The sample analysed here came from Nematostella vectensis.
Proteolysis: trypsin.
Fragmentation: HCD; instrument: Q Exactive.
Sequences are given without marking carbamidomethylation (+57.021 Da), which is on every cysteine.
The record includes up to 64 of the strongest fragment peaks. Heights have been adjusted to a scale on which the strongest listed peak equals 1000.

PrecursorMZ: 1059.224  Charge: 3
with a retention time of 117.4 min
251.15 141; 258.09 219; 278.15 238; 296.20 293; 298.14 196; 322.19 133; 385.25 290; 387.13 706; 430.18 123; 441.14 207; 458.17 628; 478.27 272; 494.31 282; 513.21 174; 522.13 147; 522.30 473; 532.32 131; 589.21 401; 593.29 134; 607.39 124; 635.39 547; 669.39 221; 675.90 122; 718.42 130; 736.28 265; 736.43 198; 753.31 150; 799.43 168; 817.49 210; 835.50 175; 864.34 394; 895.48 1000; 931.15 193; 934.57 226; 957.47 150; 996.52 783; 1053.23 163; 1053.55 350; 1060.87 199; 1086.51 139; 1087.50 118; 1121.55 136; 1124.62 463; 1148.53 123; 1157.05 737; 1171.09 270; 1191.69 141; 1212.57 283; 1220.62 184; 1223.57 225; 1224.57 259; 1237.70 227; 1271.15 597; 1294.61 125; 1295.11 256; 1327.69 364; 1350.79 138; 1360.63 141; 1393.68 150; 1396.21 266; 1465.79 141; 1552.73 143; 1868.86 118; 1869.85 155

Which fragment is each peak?
385.25 (y3); 532.32 (y4); 669.39 (y5); 895.48 (y7); 996.52 (y8); 1124.62 (y9); 1237.70 (y10); 1350.79 (y11); 675.90 (y11++); 1121.55 (y18++); 1171.09 (y19++); 1220.62 (y20++); 1271.15 (y21++); 1327.69 (y22++); 522.30 (b5); 635.39 (b6); 736.43 (b7); 835.50 (b8); 934.57 (b9); 1396.21 (b24++); 296.20 (b3-H2O); 718.42 (b7-H2O); 817.49 (b8-H2O); 494.31 (a5); 607.39 (a6); 1053.23 (p-H2O+++); 1053.55 (p-NH3+++); 251.15 (internal HL); 322.19 (internal LAH); 522.13 (internal CDMD)

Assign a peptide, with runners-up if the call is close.
VTLAHLTVVQELCDMDLLKTPEHFPIR 0.99

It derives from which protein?
Vitellogenin (NEMVEDRAFT_v1g205229, A7S177), residues 487 to 513.

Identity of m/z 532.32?
The signal at m/z 532.32 is annotated y4: the last 4 residues (FPIR), charge 1+.